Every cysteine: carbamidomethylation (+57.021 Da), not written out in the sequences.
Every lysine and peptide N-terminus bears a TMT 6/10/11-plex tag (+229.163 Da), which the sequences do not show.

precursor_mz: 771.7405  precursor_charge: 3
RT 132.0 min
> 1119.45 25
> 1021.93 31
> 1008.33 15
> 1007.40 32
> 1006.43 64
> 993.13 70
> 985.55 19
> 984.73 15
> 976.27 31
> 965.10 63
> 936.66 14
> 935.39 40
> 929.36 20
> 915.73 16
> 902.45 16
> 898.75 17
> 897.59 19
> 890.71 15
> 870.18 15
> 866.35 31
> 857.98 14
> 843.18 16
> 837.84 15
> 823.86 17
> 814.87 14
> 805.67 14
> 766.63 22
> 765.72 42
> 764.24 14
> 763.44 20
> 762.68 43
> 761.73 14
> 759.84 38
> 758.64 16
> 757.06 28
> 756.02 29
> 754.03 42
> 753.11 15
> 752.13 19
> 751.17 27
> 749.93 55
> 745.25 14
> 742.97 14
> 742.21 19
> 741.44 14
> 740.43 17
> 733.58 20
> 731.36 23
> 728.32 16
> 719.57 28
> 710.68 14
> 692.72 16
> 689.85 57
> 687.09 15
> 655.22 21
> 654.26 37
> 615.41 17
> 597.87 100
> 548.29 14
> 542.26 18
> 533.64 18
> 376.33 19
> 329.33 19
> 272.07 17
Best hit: VPGPAYDHQIAYCNLLPR
Conf.: 0.99
Runners-up: none in contention
Formula: C102[13C]4H162N27[15N]O28S
Precursor mass error: +2.5 ppm
Explained intensity: 40%
Bonds covered: 8 of 17
Observed mass: 2312.200 Da
Residues whose order the peaks leave open: P2-G3, P4-D7, H8-Q9, Y12-L15, P17-R18
Peak labels:
mz,ion
272.07,y2
935.39,y7
1006.43,y8
1119.45,y9
692.72,y11²⁺
915.73,y15²⁺
993.13,y17²⁺
329.33,b1
929.36,b7
597.87,b9²⁺
654.26,b10²⁺
689.85,b11²⁺
965.10,b15²⁺
1021.93,b16²⁺
765.72,precursor-H2O³⁺
1007.40,y8 13C

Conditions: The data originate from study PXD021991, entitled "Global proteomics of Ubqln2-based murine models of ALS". The study covers Homo sapiens and Mus musculus. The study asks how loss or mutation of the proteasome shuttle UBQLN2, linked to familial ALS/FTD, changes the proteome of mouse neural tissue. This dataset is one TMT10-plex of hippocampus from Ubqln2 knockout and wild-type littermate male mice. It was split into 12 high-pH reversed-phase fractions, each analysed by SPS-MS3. Sample details: material: hippocampus; tmt channels: Ubqln2 knockout and wild type littermates mixed; method: TMT10-plex SPS-MS3, Orbitrap Fusion; fraction: 11. Enzyme: trypsin. Fragmentation: CID. Fragment m/z values are accurate only to about 0.5.